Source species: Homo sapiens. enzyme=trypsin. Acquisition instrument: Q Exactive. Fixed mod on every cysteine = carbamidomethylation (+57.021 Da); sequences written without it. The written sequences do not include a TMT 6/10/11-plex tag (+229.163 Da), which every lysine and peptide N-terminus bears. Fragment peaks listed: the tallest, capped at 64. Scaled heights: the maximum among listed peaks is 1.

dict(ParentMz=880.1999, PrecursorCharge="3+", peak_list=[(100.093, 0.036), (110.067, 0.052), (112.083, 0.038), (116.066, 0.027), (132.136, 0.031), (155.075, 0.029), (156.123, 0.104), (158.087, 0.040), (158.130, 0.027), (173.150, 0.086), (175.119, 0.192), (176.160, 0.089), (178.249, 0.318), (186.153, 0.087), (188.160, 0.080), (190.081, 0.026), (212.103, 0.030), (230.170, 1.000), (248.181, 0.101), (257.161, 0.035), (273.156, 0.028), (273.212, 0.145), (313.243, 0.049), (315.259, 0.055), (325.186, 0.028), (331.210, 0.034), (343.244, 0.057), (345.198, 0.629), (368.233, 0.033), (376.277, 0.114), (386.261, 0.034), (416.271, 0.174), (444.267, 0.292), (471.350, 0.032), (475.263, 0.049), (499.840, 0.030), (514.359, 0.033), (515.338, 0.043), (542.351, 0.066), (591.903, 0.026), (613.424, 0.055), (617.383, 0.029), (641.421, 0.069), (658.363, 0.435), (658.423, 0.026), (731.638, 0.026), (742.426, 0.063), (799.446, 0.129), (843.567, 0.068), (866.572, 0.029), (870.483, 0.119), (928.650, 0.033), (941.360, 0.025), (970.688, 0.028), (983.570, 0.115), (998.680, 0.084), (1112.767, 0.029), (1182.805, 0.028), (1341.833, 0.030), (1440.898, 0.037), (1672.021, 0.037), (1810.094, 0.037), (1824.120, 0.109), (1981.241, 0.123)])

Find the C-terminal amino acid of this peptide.
Arginine (R)

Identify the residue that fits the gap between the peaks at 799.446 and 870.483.
The spacing comes out at 71.037. That corresponds to alanine (A), residue mass 71.037.

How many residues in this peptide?
20 residues.

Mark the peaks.
- y1 +R, 175.12
- y3 +GV, 331.21
- y5 +GS, 475.26
- y8 +PGL, 742.43
- y9 +G, 799.45
- y10 +A, 870.48
- y11 +I, 983.57
- y16, 1981.24
- b1 +D, 345.20
- b2 +V, 444.27
- b4 +VD, 658.36
- y2-NH3, 257.16
- a2, 416.27
- a3, 515.34
- GPG internal, 212.10
- GPGL internal, 325.19
- PSK internal, 542.35
- PSKV internal, 641.42
- PSKVK internal, 998.68
- cleaved tag, 230.17

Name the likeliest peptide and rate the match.
DVVDPSKVKIAGPGLGSGVR
Conf.: 99%
Not ruled out: none

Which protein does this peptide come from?
Filamin-B (FLNB, O75369), residues 1417 to 1436.

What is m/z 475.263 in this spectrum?
At m/z 475.263: y5, corresponding to the last 5 residues (GSGVR), charge 1+.

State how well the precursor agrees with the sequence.
From the calculated m/z, 880.2001, an error of -0.3 ppm follows.